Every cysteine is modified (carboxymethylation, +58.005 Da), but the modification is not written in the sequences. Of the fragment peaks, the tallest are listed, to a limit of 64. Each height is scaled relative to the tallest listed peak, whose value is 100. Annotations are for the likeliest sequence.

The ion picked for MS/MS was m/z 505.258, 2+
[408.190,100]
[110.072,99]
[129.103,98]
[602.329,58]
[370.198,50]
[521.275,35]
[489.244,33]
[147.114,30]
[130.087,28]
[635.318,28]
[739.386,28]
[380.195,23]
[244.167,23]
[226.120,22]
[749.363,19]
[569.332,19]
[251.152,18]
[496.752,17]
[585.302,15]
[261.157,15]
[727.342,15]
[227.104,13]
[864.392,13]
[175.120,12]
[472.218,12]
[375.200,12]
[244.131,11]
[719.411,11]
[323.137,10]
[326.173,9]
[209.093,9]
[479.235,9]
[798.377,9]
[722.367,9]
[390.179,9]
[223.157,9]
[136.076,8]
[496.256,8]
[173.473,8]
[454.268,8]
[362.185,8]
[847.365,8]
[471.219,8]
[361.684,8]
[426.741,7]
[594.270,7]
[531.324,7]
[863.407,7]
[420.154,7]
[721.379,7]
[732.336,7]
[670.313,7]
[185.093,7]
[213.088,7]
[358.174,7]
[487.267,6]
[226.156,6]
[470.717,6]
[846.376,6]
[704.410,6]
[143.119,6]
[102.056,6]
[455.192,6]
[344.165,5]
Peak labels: imm(E) (102.056), imm(H) (110.072), y1-H2O (129.103), y1-NH3 (130.087), y1 (147.114), int. LH-CO (223.157), y2-NH3 (244.131), int. LH (251.152), y2 (261.157), y3-NH3 (358.174), y6-NH3++ (361.684), y6++ (370.198), y3 (375.200), a3 (380.195), b3-H2O (390.179), b3 (408.190), y7++ (426.741), y4-NH3 (472.218), y4 (489.244), prec-H2O++ (496.256), prec-NH3++ (496.752), b4 (521.275), y5-NH3 (585.302), y5 (602.329), b5 (635.318), y6-NH3 (722.367), b6-NH3 (732.336), y6 (739.386), b6 (749.363), b7-NH3 (846.376), b7 (863.407)
Best match: [+27.9949]-ELHLNNNK
Est. probability: 0.90
Chemical formula: C42H68N14O15; Calculated mass: 1008.4989 Da; Intensity explained: 72%; Cleavages seen: 7 of 7; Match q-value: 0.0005; Order not shown by the fragments: none

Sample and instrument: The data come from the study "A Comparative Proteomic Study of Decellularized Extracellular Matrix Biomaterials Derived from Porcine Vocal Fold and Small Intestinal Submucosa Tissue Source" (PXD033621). This one is from Sus scrofa. Conditions of this sample: material: vocal fold; treatment: decellularized. Digestion protease: trypsin. The spectra were recorded on Orbitrap Fusion.